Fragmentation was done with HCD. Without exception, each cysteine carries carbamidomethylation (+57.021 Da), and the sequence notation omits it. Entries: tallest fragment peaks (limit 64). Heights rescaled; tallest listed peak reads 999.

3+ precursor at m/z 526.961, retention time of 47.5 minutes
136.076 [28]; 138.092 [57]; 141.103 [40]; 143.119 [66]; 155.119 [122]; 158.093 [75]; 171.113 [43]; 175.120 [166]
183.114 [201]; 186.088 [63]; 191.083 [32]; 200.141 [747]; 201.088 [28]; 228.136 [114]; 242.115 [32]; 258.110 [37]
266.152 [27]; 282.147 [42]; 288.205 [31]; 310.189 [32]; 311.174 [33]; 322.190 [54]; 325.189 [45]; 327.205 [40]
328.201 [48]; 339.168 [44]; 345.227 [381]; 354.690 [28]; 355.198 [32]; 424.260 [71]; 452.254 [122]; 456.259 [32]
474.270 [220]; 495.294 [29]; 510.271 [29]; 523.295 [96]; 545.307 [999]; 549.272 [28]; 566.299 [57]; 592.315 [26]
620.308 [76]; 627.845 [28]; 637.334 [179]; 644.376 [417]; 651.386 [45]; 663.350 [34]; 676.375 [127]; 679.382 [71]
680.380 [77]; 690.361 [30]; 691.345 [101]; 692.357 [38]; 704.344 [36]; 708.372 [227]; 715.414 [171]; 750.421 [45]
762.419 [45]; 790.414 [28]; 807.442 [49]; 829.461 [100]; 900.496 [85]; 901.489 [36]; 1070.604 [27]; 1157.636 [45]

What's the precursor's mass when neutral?
In daltons, 1577.861, from (m/z − 1.00728) × 3.

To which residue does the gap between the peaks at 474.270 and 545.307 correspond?
With a residue mass of 71.037, alanine (A) matches the gap of 71.037.

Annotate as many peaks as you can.
175.120 = y1, 288.205 = y2, 345.227 = y3, 474.270 = y4, 545.307 = y5, 644.376 = y6, 715.414 = y7, 829.461 = y8, 900.496 = y9, 1070.604 = y11, 1157.636 = y12, 627.845 = y13++, 676.375 = y14++, 228.136 = b2, 325.189 = b3, 566.299 = b6, 679.382 = b7, 750.421 = b8, 158.093 = y1-NH3, 328.201 = y3-NH3, 456.259 = y4-H2O, 549.272 = b6-NH3, 200.141 = a2, 651.386 = a7, 143.119 = internal GL-CO, 171.113 = internal GL, 186.088 = internal AN, 201.088 = internal AE, 242.115 = internal PSG, 258.110 = internal AEG, 282.147 = internal PPS, 339.168 = internal PPSG, 355.198 = internal PSGL, 452.254 = internal PPSGL, 523.295 = internal PPSGLA

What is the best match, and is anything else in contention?
NLPPSGLANAVAEGIR (prob. 99%)

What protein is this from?
Hepatitis A virus cellular receptor 2 (HAVCR2, Q8TDQ0), residues 244 to 259.

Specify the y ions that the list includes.
y1, y2, y3, y4, y5, y6, y7, y8, y9, y11, y12, y13 and y14.